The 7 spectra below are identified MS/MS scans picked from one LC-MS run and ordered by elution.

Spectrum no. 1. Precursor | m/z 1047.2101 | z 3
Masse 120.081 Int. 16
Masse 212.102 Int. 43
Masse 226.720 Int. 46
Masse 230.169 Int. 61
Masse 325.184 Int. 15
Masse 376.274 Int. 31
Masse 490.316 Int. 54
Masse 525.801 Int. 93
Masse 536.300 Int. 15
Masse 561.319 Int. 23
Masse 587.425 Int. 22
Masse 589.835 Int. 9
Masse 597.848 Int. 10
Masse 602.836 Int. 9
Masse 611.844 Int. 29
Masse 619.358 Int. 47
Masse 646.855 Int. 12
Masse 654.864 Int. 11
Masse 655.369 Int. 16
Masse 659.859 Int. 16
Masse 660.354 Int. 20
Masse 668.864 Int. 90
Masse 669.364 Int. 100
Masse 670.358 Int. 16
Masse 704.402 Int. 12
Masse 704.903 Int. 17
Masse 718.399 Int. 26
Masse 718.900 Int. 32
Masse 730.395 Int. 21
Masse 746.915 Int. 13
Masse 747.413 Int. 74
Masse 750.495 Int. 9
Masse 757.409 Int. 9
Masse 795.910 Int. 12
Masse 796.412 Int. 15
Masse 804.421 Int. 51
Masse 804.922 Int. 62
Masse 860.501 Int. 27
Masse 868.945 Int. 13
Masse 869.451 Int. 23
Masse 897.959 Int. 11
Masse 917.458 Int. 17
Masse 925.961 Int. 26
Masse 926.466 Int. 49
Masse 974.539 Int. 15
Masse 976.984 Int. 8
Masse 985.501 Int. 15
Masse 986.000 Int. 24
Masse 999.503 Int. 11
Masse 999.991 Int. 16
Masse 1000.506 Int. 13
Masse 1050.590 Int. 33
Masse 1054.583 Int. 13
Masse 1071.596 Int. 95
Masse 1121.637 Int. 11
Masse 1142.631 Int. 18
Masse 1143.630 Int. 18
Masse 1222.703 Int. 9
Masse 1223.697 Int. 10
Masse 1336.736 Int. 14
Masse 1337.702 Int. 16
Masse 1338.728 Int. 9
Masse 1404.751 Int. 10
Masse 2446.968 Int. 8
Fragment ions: 376.274 is y1+ +K(+229.16), 490.316 is y2+ +N, 619.358 is y3+ +E, 747.413 is y4+ +Q, 860.501 is y5+ +I, 974.539 is y6+ +N, 1071.596 is y7+ +P, 536.300 is y7++, 1142.631 is y8+ +A, 587.425 is b1+ +(+229.16)-K(+229.16), 750.495 is b2+ +Y, 1050.590 is b5+ +GQD, 525.801 is b5++, 1121.637 is b6+ +A, 561.319 is b6++, 611.844 is b7++ +T, 1336.736 is b8+ +N, 668.864 is b8++, 718.399 is b9++ +V, 746.915 is b10++ +G, 804.421 is b11++ +D, 868.945 is b12++ +E, 925.961 is b14++ +GG, 999.503 is b15++ +F, 730.395 is y4-NH3+, 1054.583 is y7-NH3+, 602.836 is b7-H2O++, 659.859 is b8-H2O++, 660.354 is b8-NH3++, 795.910 is b11-NH3++, 917.458 is b14-NH3++, 212.102 is internal-PN, 325.184 is internal-PNI, 120.081 is immonium F, 230.169 is whole tag, 669.364 is b8++ M+1, 718.900 is b9++ M+1, 796.412 is b11-NH3++ M+1, 804.922 is b11++ M+1, 869.451 is b12++ M+1, 926.466 is b14++ M+1, 999.991 is b15++ M+1, 1000.506 is b15++ M+2, 1143.630 is y8+ M+1
Candidates, best first: {"(+229.16)-K(+229.16)YGQDATNVGDEGGFAPNIQENK(+229.16)": "99%"}
Monoisotopic mass: 3138.6190 Da; Precursor mass error: -3.4 ppm; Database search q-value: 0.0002

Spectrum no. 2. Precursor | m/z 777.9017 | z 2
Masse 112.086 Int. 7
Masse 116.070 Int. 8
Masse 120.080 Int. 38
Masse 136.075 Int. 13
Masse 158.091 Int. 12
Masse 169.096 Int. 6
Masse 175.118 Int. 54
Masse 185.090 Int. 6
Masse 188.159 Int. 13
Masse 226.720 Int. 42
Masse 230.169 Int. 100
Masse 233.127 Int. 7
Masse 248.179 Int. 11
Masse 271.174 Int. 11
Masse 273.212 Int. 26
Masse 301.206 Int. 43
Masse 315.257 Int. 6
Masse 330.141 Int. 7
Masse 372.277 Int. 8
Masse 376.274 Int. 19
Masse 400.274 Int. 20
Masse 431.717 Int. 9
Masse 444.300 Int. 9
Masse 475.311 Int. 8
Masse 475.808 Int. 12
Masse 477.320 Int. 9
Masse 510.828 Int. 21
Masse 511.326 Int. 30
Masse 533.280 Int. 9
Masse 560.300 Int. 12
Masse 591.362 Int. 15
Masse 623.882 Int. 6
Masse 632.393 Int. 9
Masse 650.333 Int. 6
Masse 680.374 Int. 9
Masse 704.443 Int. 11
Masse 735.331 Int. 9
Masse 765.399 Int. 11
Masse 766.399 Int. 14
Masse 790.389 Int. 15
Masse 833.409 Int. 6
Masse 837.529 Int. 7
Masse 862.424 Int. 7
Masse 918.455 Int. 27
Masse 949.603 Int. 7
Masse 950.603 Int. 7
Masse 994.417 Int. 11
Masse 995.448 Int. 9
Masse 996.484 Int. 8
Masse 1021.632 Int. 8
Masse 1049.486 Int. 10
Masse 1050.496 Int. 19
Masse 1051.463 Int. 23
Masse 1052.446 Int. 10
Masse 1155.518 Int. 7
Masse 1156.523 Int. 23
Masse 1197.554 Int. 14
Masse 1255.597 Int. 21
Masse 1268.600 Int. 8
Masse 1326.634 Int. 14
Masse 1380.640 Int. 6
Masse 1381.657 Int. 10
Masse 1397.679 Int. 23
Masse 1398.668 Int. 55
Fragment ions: 175.118 is y1+ +R, 765.399 is y7+, 1155.518 is y10+ +C(+57.02)TE, 301.206 is b1+ +(+229.16)-A, 400.274 is b2+ +V, 560.300 is b3+ +C(+57.02), 790.389 is b5+ +TE, 918.455 is b7+ +AG, 1049.486 is b8+ +M, 158.091 is y1-NH3+, 271.174 is y2-NH3+, 273.212 is a1+, 372.277 is a2+, 112.086 is immonium R-NH3, 120.080 is immonium F, 230.169 is whole tag
Candidates, best first: {"(+229.16)-AVC(+57.02)TEAGMFALR": "99%"}
Monoisotopic mass: 1553.7897 Da; Precursor mass error: -0.6 ppm; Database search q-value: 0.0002

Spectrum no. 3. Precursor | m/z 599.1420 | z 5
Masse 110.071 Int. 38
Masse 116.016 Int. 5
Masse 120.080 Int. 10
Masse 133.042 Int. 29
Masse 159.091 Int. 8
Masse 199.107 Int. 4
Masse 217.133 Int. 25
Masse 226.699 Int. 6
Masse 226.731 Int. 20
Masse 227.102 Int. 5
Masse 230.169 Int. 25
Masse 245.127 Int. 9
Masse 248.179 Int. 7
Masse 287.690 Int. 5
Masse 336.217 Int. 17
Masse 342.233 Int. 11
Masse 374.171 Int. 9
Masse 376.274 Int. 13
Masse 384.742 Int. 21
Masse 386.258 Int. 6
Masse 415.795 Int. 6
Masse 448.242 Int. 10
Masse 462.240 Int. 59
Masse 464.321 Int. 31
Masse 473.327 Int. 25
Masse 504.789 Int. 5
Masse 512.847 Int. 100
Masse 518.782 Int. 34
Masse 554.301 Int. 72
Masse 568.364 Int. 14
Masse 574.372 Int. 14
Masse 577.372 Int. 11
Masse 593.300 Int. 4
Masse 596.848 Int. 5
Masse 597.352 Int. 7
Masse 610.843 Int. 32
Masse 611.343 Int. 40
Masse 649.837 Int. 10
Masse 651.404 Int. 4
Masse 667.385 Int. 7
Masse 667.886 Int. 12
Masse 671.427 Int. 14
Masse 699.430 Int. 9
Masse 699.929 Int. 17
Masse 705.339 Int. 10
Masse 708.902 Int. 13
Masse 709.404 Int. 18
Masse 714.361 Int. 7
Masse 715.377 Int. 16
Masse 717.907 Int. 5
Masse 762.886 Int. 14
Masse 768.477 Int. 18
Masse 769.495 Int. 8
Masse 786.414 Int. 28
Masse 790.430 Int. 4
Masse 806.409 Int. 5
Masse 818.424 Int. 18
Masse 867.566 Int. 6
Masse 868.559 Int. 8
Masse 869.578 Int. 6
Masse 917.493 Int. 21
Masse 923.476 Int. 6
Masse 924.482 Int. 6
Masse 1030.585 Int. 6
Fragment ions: 376.274 is y1+ +K(+229.16), 473.327 is y2+ +P, 415.795 is y3++ +K(+229.16), 464.321 is y4++ +P, 512.847 is y5++ +P, 342.233 is y5+++, 577.372 is y6++ +E, 699.430 is y8++ +PF, 715.377 is b4+, 786.414 is b5+ +A, 923.476 is b6+ +H, 462.240 is b6++, 518.782 is b7++ +I, 554.301 is b8++ +A, 610.843 is b9++ +I, 667.385 is b10++ +L, 717.907 is b11++ +T, 568.364 is y6-H2O++, 708.902 is b11-H2O++, 199.107 is internal-EP-CO, 217.133 is internal-PF-CO, 227.102 is internal-EP, 245.127 is internal-PF, 374.171 is internal-PFE, 110.071 is immonium H, 120.080 is immonium F, 133.042 is immonium C(cam), 230.169 is whole tag, 611.343 is b9++ M+1, 709.404 is b11-H2O++ M+1, 924.482 is b6+ M+1
Candidates, best first: {"(+229.16)-QIEDAHIAILTC(+57.02)PFEPPK(+229.16)PK(+229.16)": "99%"}
Monoisotopic mass: 2990.6872 Da; Precursor mass error: -4.5 ppm; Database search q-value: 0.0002
Likely interfering peptide: (+229.16)-LDSC(+57.02)LVIPPPTK(+229.16), charge 3, m/z 600.02; its peaks: 574.372 is y3+, 671.427 is y4+, 705.339 is b4+, 768.477 is y5+, 818.424 is b5+, 917.493 is b6+, 1030.585 is b7+

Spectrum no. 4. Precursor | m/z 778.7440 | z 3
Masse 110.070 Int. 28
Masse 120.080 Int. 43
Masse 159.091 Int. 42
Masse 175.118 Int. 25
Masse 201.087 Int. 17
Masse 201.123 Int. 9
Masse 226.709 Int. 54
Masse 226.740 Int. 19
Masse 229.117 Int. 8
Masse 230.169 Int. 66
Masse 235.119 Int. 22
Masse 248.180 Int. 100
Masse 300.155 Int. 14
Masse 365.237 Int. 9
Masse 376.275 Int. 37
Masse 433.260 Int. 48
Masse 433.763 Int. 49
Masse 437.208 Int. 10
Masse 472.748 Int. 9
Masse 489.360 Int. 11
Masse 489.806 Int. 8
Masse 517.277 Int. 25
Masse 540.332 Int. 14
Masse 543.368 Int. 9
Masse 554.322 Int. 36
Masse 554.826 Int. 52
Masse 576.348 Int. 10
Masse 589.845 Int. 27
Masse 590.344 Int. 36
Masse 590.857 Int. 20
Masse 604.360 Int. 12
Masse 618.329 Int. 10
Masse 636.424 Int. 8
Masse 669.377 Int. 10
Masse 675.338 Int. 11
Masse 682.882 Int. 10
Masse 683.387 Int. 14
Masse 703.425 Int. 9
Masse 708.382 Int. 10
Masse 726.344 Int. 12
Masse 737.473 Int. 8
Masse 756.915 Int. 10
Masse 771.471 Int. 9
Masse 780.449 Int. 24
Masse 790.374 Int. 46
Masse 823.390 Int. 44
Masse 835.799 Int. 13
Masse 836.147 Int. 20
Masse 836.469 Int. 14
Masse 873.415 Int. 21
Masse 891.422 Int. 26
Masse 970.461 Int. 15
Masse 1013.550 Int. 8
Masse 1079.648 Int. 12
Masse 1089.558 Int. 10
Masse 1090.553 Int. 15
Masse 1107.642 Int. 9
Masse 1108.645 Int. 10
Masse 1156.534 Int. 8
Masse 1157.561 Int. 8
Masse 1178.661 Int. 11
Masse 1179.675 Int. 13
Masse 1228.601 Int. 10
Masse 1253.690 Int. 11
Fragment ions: 175.118 is y1+ +R, 726.344 is y6+, 823.390 is y7+ +P, 970.461 is y8+ +F, 1156.534 is y9+ +W, 433.260 is b3++ +(+229.16)-K(+229.16)YD, 489.806 is b4++ +L, 1107.642 is b5+ +E, 554.322 is b5++, 1178.661 is b6+ +A, 589.845 is b6++, 682.882 is b7++ +W, 1079.648 is a5+, 120.080 is immonium F, 159.091 is immonium W, 230.169 is whole tag, 433.763 is b3++ M+1, 590.344 is b6++ M+1, 683.387 is b7++ M+1, 1108.645 is b5+ M+1, 1179.675 is b6+ M+1
Candidates, best first: {"(+229.16)-K(+229.16)YDLEAWFPSSETFR": "99%"}
Monoisotopic mass: 2333.2098 Da; Precursor mass error: +0.2 ppm; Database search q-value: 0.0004

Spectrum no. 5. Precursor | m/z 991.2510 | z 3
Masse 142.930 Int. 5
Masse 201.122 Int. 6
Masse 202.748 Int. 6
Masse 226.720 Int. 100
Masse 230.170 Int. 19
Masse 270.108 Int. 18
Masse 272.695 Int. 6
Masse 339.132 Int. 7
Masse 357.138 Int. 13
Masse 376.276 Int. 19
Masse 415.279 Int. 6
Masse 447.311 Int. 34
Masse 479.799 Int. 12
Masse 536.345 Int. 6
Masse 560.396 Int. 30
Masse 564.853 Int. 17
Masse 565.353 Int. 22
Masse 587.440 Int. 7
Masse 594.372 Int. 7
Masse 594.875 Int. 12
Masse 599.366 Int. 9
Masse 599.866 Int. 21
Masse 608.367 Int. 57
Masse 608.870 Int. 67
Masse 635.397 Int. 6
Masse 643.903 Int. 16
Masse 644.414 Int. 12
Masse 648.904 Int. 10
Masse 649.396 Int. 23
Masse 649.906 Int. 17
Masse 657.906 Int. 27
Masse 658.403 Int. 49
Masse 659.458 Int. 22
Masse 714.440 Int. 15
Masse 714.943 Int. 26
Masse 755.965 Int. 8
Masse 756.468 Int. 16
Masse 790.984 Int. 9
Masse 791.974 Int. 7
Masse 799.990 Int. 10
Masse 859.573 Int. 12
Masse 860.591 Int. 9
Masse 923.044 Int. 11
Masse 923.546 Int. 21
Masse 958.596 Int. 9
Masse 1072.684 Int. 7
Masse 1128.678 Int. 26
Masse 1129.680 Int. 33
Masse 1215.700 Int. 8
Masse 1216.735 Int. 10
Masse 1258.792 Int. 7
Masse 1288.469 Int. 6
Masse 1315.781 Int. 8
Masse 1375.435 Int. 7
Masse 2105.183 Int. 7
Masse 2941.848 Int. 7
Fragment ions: 376.276 is y1+ +K(+229.16), 447.311 is y2+ +A, 560.396 is y3+ +I, 659.458 is y4+ +V, 859.573 is y6+ +SI, 587.440 is b1+ +(+229.16)-K(+229.16), 415.279 is b3++ +LE, 958.596 is b4+ +E, 479.799 is b4++, 536.345 is b5++ +L, 1128.678 is b6+ +G, 564.853 is b6++, 1215.700 is b7+ +S, 608.367 is b7++, 657.906 is b8++ +V, 714.440 is b9++ +L, 599.366 is b7-H2O++, 599.866 is b7-NH3++, 648.904 is b8-H2O++, 649.396 is b8-NH3++, 755.965 is b10-H2O++, 756.468 is b10-NH3++, 799.990 is b11-NH3++, 201.122 is internal-SL, 270.108 is internal-DPG, 357.138 is internal-PGDS, 230.170 is whole tag, 565.353 is b6++ M+1, 608.870 is b7++ M+1, 649.906 is b8-NH3++ M+1, 860.591 is y6+ M+1, 1129.680 is b6+ M+1
Candidates, best first: {"(+229.16)-K(+229.16)LEELGSVLTSLDPGDSIVIAK(+229.16)": "99%"}
Monoisotopic mass: 2970.7461 Da; Precursor mass error: -5.0 ppm; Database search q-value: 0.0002

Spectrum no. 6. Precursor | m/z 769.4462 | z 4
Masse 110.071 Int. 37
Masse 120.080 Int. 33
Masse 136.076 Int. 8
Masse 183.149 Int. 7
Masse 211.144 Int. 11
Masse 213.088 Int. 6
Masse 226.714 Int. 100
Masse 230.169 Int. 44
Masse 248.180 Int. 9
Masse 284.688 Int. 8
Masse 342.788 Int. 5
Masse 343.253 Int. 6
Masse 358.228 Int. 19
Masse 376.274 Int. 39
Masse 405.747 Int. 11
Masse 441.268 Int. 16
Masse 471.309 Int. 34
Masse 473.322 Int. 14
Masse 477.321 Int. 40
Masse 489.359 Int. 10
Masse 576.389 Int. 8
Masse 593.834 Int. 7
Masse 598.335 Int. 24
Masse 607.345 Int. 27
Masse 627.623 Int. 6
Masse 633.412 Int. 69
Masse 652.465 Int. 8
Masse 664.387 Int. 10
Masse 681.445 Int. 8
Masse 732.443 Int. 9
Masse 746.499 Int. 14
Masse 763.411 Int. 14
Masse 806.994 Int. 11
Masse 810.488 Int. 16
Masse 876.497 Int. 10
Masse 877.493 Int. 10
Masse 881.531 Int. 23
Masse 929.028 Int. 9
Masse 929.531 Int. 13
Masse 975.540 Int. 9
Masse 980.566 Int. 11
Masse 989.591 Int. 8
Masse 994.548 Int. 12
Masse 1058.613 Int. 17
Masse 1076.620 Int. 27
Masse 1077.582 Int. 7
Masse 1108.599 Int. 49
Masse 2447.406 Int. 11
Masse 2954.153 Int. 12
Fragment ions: 376.274 is y1+ +K(+229.16), 477.321 is y2+ +T, 576.389 is y3+ +V, 633.412 is y4+ +G, 746.499 is y5+ +I, 358.228 is b1+ +(+229.16)-Q, 471.309 is b2+ +I, 681.445 is b4+ +PI, 810.488 is b5+ +E, 881.531 is b6+ +A, 806.994 is b10++, 929.028 is b12++ +DE, 994.548 is b13++ +M, 1108.599 is b15++ +ID, 183.149 is internal-IP-CO, 211.144 is internal-IP, 120.080 is immonium F, 230.169 is whole tag, 929.531 is b12++ M+1
Candidates, best first: {"(+229.16)-QIPIEAVFQK(+229.16)DEMIDIIGVTK(+229.16)": "99%"}
Monoisotopic mass: 3073.7706 Da; Precursor mass error: -4.8 ppm; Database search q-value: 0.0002

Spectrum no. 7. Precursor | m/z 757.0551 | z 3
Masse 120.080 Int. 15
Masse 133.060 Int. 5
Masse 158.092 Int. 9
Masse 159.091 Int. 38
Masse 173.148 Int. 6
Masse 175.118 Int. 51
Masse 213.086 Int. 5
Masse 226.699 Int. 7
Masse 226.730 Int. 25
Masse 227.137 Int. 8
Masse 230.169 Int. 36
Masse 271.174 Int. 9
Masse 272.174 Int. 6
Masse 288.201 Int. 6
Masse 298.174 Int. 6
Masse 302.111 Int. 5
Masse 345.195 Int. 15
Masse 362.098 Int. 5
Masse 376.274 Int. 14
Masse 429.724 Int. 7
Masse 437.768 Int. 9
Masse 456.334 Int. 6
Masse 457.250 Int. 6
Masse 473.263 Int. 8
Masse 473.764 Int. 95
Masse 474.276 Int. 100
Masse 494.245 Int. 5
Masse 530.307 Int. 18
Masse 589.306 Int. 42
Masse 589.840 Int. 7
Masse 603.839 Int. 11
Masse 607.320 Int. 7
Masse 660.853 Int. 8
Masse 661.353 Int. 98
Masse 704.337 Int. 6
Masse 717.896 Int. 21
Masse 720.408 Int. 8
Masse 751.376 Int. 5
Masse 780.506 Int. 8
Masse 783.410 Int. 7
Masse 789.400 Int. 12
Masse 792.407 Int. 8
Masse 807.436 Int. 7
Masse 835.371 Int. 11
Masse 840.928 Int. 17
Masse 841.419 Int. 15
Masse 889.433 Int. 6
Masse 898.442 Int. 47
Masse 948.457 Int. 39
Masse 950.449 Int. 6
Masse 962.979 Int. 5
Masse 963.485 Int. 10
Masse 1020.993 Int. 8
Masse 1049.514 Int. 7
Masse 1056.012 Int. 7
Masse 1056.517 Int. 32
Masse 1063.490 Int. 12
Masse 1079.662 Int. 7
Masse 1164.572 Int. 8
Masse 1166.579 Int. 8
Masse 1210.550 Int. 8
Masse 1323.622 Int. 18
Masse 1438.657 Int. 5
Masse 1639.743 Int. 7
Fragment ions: 175.118 is y1+ +R, 288.201 is y2+ +L, 474.276 is y3+ +W, 589.306 is y4+ +D, 704.337 is y5+ +D, 835.371 is y6+ +M, 948.457 is y7+ +I, 1063.490 is y8+ +D, 1210.550 is y9+ +F, 1323.622 is y10+ +L, 1438.657 is y11+ +D, 962.979 is y13++ +EK(+229.16), 345.195 is b1+ +(+229.16)-D, 473.764 is b4++ +EK(+229.16)D, 530.307 is b5++ +L, 603.839 is b6++ +F, 661.353 is b7++ +D, 717.896 is b8++ +I, 783.410 is b9++ +M, 840.928 is b10++ +D, 898.442 is b11++ +D, 158.092 is y1-NH3+, 271.174 is y2-NH3+, 457.250 is y3-NH3+, 889.433 is b11-H2O++, 751.376 is precursor-NH3+++, 302.111 is internal-DW, 362.098 is internal-MDD, 120.080 is immonium F, 159.091 is immonium W, 230.169 is whole tag, 841.419 is b10++ M+1, 963.485 is y13++ M+1
Candidates, best first: {"(+229.16)-DEK(+229.16)DLFDIMDDWLR": "99%"}
Monoisotopic mass: 2268.1502 Da; Precursor mass error: -3.0 ppm; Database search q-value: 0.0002; Protein match: Photosystem II D2 protein (psbD, P56761); Species: Arabidopsis thaliana

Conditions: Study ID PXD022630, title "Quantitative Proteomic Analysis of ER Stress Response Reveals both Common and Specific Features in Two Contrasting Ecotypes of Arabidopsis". Source species: Arabidopsis thaliana. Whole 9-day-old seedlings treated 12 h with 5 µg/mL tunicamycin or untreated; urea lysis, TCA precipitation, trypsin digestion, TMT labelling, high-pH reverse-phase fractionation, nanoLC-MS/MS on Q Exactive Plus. The sample: material: whole seedlings. The digesting enzyme was trypsin. Dissociation method: HCD.